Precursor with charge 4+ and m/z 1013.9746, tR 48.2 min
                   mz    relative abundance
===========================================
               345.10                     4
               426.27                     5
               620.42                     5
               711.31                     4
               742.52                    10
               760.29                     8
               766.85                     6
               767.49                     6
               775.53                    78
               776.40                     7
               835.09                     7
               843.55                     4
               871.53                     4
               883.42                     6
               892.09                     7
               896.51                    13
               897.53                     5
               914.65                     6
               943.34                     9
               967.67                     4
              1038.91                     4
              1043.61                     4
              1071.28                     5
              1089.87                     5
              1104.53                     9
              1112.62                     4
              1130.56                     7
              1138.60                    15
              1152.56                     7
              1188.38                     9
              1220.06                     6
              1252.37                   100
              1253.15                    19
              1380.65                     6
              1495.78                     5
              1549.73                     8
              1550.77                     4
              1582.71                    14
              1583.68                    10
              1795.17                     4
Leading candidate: SLPM[Oxidation]DHPDSSQHGPPFEGQSQVQPPPSQEATPLQQEK as its M+1 isotope
Estimated confidence: 0.60
Other contenders: anything else (0.40)
Neutral mass: 4051.869 Da (M+1 peak)
Fragment assignments: 742.52 y(6); 775.53 y(14)++; 843.55 y(7); 896.51 y(8)-H2O; 914.65 y(8); 1043.61 y(9); 1104.53 b(31)+++; 1138.60 b(21)++; 1188.38 b(22)++; 1252.37 b(23)++; 1549.73 y(14); 1550.77 y(14) isotope; 1582.71 b(15)-NH3; 1583.68 b(15)-NH3 isotope

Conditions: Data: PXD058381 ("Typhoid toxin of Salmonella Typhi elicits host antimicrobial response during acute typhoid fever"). The sample derives from Homo sapiens. Recorded for this sample: material: blood plasma, immunodepleted of 14 abundant proteins. Enzyme: trypsin. Tandem mass spectra were obtained on LTQ Orbitrap Elite by means of CID fragmentation. Fragments were measured at unit resolution, so match them within 0.5 m/z.